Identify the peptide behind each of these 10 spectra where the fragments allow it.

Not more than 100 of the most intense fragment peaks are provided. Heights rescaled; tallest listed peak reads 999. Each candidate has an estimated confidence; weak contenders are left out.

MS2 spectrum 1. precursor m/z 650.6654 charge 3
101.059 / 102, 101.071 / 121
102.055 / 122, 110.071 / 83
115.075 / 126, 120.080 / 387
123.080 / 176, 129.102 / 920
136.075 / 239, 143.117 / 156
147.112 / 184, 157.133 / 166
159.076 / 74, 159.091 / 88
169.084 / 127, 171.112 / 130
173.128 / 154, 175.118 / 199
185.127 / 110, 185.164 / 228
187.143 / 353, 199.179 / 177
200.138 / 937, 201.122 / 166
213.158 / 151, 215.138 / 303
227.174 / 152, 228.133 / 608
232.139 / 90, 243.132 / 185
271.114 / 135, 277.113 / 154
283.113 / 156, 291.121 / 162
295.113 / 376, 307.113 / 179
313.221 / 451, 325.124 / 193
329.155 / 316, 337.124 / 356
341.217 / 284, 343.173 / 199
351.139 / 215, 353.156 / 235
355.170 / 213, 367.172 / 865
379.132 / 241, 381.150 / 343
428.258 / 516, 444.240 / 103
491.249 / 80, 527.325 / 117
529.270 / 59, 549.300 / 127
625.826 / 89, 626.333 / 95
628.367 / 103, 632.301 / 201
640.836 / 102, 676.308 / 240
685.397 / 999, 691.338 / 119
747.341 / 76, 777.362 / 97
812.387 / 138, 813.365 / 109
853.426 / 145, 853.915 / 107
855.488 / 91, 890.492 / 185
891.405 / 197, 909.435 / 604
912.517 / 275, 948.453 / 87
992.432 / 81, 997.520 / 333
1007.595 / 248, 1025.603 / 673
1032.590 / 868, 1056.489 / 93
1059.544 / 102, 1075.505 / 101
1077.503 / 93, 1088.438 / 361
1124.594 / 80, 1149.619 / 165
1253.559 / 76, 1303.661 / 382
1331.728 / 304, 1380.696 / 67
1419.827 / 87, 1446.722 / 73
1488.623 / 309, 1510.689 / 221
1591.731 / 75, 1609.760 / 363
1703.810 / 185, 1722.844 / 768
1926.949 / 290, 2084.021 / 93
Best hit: NILVEKNFTNTPDESTK
Reliability: near certain, 99%
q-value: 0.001
Fragment matches: [(102.06, "imm(E)"), (120.08, "imm(F)"), (129.10, "y1-H2O"), (147.11, "y1"), (200.14, "a2"), (228.13, "b2"), (313.22, "a3"), (341.22, "b3"), (676.31, "y6"), (691.34, "y12++"), (747.34, "y13-NH3++"), (777.36, "y7"), (891.41, "y8"), (1253.56, "y11"), (1510.69, "y13"), (1609.76, "y14"), (1722.84, "y15")]

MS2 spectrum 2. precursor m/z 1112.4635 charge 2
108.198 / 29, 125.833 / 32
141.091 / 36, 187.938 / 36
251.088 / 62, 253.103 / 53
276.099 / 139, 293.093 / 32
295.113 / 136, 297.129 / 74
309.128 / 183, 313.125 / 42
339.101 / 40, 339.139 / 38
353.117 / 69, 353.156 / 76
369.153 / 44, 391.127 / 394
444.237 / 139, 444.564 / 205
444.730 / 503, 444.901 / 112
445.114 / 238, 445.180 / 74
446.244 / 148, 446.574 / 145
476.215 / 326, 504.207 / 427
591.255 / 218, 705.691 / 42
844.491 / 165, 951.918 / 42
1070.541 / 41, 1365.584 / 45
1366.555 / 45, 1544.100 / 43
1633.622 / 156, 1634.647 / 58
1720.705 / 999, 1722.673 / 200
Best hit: M(+15.99)QDIPEETESRDGEPTASES
Reliability: very likely, 90%
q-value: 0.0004
Fragment matches: [(276.10, "b2"), (391.13, "b3"), (476.22, "a4"), (504.21, "b4"), (591.26, "y6"), (951.92, "b17++"), (1365.58, "y13"), (1720.71, "y16")]

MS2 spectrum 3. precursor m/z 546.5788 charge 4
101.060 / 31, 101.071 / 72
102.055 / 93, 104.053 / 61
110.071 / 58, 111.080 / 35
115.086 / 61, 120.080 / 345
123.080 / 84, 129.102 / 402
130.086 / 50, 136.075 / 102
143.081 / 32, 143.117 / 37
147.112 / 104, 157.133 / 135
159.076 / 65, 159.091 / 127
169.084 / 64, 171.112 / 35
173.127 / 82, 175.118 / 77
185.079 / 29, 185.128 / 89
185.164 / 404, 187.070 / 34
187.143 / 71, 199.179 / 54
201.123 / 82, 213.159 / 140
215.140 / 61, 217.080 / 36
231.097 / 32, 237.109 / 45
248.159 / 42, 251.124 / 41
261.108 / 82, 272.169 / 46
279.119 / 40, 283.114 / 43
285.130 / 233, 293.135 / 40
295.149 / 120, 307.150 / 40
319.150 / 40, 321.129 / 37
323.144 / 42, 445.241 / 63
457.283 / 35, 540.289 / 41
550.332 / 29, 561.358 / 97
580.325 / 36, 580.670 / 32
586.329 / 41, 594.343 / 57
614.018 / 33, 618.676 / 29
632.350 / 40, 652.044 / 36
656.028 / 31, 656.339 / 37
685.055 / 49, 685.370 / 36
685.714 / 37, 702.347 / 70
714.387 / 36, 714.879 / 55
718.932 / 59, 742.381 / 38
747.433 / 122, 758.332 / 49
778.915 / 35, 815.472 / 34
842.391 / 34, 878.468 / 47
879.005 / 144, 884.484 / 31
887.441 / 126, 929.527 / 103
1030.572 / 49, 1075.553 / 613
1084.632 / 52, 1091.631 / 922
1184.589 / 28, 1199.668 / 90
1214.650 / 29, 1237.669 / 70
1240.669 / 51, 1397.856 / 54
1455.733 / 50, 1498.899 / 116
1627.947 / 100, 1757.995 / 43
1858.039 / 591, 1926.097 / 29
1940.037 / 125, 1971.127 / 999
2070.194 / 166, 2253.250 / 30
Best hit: LVITEETAKVRPFAVAAVLR
Reliability: very likely, 90%
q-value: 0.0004
Fragment matches: [(102.06, "imm(E)"), (120.08, "imm(F)"), (175.12, "y1"), (185.16, "a2"), (213.16, "b2"), (550.33, "y10++"), (586.33, "y16+++"), (685.37, "b6"), (879.01, "y16++"), (929.53, "y17++"), (1084.63, "b10"), (1397.86, "y13"), (1498.90, "y14"), (1627.95, "y15"), (1858.04, "y17"), (1971.13, "y18"), (2070.19, "y19")]

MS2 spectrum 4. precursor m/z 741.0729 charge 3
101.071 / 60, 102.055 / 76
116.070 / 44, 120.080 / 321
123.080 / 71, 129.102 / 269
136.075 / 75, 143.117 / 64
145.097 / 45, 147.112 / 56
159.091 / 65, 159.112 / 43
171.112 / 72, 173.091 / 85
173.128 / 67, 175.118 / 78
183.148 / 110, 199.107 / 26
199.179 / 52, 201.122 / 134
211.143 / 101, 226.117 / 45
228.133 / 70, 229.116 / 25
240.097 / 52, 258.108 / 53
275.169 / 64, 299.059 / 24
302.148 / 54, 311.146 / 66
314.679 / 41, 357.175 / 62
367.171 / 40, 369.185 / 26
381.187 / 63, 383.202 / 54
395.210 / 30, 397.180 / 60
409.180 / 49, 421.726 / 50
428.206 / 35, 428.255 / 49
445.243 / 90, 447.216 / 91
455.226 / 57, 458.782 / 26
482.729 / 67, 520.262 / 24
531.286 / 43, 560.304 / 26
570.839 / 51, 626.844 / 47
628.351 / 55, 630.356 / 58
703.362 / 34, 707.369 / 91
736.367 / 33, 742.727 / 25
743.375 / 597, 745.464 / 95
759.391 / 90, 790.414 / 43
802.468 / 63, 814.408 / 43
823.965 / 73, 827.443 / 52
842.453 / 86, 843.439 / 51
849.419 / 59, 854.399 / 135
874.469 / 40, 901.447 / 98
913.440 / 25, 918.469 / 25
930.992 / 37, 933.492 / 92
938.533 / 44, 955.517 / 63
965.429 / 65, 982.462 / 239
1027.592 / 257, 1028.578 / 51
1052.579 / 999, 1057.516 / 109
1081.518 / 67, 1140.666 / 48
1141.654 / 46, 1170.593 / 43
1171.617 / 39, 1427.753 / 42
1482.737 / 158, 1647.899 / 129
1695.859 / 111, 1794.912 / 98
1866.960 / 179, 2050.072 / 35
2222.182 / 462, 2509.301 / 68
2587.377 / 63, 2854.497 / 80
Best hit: ATFLKLAGPQLVQM(+15.99)FIGDGAK
Reliability: near certain, 99%
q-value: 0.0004
Fragment matches: [(101.07, "imm(Q)"), (120.08, "imm(F)"), (129.10, "y1-H2O"), (145.10, "a2"), (147.11, "y1"), (173.09, "b2"), (201.12, "y2-NH3"), (226.12, "internal-AGP"), (275.17, "y3"), (302.15, "b3-H2O"), (447.22, "y5"), (482.73, "y9-H2O++"), (560.30, "y6"), (570.84, "b11++"), (707.37, "y7"), (745.46, "b7"), (802.47, "b8"), (854.40, "y8"), (965.43, "y9-NH3"), (982.46, "y9"), (1027.59, "b10"), (1081.52, "y10"), (1140.67, "b11")]

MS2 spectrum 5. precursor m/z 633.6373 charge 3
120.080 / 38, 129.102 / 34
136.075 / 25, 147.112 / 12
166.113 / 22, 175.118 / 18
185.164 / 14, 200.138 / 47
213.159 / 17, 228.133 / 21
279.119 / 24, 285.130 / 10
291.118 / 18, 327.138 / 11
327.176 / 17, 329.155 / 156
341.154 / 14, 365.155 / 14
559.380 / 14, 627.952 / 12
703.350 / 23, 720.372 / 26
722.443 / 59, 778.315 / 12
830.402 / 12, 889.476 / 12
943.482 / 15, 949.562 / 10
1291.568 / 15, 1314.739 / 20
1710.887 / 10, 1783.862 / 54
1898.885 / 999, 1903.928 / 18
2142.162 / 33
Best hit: DMIREVC(+57.02)GFAPYERR
Reliability: very likely, 90%
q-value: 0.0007
Fragment matches: [(120.08, "imm(F)"), (136.08, "imm(Y)"), (166.11, "y2++"), (175.12, "y1"), (627.95, "precursor-NH3+++"), (703.35, "y5-NH3"), (720.37, "y5"), (1783.86, "y14")]

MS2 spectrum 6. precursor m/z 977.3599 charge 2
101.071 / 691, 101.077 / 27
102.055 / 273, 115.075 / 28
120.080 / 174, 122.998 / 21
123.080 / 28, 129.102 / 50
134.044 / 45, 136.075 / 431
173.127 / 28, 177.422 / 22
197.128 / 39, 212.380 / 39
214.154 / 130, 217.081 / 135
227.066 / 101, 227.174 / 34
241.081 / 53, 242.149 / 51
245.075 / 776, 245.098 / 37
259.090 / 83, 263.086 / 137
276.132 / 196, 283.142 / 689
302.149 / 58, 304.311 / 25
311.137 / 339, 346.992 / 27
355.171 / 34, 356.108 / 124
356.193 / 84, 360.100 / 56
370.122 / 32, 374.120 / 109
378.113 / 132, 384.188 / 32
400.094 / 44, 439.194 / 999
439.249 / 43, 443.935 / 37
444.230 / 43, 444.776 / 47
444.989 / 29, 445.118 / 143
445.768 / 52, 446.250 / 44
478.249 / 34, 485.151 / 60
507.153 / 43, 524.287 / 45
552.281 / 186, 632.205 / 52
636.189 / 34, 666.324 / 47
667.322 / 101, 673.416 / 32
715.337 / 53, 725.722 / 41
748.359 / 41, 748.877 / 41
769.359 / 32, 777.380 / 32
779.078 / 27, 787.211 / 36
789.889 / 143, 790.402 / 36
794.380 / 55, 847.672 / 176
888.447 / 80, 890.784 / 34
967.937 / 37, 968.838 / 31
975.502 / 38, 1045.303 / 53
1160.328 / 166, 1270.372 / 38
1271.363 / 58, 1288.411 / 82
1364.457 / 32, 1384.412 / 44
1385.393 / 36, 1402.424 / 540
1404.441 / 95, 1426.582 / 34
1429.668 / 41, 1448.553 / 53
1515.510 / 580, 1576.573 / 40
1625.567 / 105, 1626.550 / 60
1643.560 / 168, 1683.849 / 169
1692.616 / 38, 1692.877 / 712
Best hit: EDNYDTHNC(+57.02)DDANQDK
Reliability: toss-up, 60%
Fragment matches: [(101.07, "imm(Q)"), (102.06, "a1"), (129.10, "y1-H2O"), (136.08, "imm(Y)"), (217.08, "a2"), (227.07, "b2-H2O"), (245.08, "b2"), (968.84, "precursor-NH3++"), (1692.62, "b14")]

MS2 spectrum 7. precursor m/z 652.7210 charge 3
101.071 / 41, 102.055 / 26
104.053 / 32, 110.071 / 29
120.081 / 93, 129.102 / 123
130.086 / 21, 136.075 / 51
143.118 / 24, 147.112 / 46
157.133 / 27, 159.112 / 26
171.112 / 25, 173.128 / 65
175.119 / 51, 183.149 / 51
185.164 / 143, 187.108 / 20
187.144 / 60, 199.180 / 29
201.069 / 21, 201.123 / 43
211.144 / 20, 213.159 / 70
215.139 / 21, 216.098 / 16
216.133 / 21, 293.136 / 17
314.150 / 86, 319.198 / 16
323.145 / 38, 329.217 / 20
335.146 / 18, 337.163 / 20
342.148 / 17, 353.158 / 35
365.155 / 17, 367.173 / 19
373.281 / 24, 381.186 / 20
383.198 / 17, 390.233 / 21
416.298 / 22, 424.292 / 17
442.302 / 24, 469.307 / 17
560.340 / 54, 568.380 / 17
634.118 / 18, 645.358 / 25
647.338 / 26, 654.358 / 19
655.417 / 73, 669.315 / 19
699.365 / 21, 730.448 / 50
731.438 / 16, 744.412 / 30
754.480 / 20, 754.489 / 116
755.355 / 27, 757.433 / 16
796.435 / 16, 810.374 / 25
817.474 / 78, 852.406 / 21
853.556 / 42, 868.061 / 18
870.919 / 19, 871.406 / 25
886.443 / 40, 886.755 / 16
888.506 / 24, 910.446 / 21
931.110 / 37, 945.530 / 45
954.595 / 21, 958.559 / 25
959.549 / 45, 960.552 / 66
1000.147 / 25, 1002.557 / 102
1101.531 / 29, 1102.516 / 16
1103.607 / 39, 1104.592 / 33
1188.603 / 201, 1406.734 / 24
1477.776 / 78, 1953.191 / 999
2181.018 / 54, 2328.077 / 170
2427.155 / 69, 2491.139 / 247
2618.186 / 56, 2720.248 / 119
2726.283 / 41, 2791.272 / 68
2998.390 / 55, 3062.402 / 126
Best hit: SVKGLVAVVTGGASGLGLATAK
Reliability: very likely, 90%
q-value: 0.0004
Fragment matches: [(129.10, "y1-H2O"), (130.09, "y1-NH3"), (147.11, "y1"), (159.11, "a2"), (187.11, "b2"), (201.12, "y2-NH3"), (319.20, "y3"), (390.23, "y4"), (560.34, "y6"), (655.42, "b7"), (730.45, "y8"), (754.48, "b8"), (817.47, "y9"), (853.56, "b9"), (888.51, "y10"), (945.53, "y11"), (954.60, "b10"), (1002.56, "y12"), (1103.61, "y13")]

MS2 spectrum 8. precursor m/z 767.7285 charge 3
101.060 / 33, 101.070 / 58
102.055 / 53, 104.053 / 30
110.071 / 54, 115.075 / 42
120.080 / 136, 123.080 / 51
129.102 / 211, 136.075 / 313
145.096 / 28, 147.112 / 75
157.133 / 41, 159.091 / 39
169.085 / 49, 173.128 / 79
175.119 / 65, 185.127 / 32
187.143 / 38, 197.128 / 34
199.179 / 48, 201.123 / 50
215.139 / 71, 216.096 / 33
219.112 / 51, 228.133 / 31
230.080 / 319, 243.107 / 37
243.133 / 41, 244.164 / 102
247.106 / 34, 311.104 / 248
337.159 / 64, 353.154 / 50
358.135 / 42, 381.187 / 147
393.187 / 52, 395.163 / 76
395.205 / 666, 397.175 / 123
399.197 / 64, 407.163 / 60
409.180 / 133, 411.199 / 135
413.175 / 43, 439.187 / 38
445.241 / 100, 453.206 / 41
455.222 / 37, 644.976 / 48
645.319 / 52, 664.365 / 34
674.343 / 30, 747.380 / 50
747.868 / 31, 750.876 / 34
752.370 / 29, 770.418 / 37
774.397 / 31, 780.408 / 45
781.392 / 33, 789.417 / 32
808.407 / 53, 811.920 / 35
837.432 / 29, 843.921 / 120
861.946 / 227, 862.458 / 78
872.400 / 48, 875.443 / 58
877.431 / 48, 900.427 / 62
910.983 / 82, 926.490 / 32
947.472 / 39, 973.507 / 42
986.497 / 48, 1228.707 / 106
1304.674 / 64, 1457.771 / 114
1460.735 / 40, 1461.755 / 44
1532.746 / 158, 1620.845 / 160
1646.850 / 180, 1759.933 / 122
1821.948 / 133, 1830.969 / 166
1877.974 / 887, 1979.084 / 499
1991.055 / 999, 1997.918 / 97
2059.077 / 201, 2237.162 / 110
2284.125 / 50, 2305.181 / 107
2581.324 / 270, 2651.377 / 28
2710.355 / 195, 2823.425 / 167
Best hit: YM(+15.99)IGVTYGGDNIPLSPYRIR
Reliability: very likely, 90%
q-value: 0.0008
Fragment matches: [(104.05, "imm(M)"), (136.08, "imm(Y)"), (175.12, "y1"), (247.11, "b2-CH4SO"), (311.10, "b2"), (910.98, "y16++"), (1228.71, "y10"), (1457.77, "y13"), (1620.85, "y14"), (1877.97, "y17"), (1991.06, "y18")]

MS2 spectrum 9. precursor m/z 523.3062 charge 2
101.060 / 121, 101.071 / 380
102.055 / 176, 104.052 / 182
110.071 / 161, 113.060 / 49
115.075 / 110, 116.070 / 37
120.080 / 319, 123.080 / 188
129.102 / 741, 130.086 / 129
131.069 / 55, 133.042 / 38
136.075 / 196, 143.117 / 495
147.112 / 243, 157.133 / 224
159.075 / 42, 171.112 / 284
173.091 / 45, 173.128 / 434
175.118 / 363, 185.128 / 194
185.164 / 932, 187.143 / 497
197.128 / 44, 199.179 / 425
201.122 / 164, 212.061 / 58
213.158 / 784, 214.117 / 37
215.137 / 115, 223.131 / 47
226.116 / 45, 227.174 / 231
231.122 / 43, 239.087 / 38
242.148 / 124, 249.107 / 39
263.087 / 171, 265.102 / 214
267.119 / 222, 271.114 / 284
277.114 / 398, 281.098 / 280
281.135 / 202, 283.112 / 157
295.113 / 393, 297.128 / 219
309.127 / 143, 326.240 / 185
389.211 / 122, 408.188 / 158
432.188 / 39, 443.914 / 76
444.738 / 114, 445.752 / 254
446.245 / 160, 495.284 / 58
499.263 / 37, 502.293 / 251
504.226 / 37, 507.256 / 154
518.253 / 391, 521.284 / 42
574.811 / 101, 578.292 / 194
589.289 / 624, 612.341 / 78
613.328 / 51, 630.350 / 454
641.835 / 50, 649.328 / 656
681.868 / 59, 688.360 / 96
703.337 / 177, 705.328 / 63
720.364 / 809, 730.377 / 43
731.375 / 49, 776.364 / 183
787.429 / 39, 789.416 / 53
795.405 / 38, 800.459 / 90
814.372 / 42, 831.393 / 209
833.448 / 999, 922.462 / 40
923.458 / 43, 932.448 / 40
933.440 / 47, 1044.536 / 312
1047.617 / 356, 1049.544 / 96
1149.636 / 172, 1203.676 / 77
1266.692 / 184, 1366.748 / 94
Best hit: VLLAAAVC(+57.02)TK
Reliability: near certain, 99%
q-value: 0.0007
Fragment matches: [(129.10, "y1-H2O"), (130.09, "y1-NH3"), (133.04, "imm(C(cam))"), (147.11, "y1"), (185.16, "a2"), (213.16, "b2"), (214.12, "internal-AAA"), (242.15, "internal-AAV"), (281.14, "y5-NH3++"), (326.24, "b3"), (408.19, "y3"), (432.19, "internal-AVC(+57.02)T"), (507.26, "y4"), (578.29, "y5"), (649.33, "y6"), (703.34, "y7-NH3"), (720.36, "y7"), (833.45, "y8")]

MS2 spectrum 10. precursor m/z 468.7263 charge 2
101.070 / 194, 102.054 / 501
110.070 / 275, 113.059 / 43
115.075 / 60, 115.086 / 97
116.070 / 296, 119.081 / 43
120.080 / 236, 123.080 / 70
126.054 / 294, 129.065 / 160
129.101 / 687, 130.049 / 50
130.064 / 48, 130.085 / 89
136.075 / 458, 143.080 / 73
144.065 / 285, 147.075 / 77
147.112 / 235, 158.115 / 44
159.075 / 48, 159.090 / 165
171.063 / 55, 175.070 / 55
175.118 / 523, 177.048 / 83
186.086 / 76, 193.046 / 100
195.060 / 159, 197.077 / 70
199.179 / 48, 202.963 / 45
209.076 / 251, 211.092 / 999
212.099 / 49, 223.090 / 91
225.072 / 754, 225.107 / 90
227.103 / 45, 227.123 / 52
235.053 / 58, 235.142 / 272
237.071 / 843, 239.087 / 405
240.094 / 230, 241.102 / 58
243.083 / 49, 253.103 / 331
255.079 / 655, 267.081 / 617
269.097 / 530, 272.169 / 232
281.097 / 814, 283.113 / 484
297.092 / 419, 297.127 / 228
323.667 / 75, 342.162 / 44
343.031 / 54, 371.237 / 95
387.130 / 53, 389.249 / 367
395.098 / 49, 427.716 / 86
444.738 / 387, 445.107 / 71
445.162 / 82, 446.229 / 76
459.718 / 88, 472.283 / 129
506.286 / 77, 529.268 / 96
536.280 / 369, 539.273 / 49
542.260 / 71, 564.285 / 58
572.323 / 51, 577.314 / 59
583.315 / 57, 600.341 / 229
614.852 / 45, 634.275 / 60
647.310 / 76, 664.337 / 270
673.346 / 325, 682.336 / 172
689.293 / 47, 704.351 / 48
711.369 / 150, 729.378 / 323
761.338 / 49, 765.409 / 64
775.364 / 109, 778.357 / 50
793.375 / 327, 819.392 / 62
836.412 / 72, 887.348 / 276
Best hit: (+42.01)-TEQM(+15.99)TLR
Reliability: very likely, 90%
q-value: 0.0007
Fragment matches: [(101.07, "imm(Q)"), (102.05, "imm(E)"), (116.07, "a1"), (144.07, "b1"), (175.12, "y1"), (323.67, "y5-H2O++"), (371.24, "y3-H2O"), (389.25, "y3"), (459.72, "precursor-H2O++"), (472.28, "y4-CH4SO"), (536.28, "y4"), (600.34, "y5-CH4SO"), (647.31, "y5-NH3"), (664.34, "y5"), (729.38, "y6-CH4SO"), (775.36, "y6-H2O"), (793.38, "y6")]

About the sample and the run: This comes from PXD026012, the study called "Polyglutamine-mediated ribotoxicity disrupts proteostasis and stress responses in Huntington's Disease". Organisms in this study: Homo sapiens and Mus musculus. Digestion: trypsin. Peaks come from MaxQuant's processed lists, in which most multiply charged fragments are given as 1+.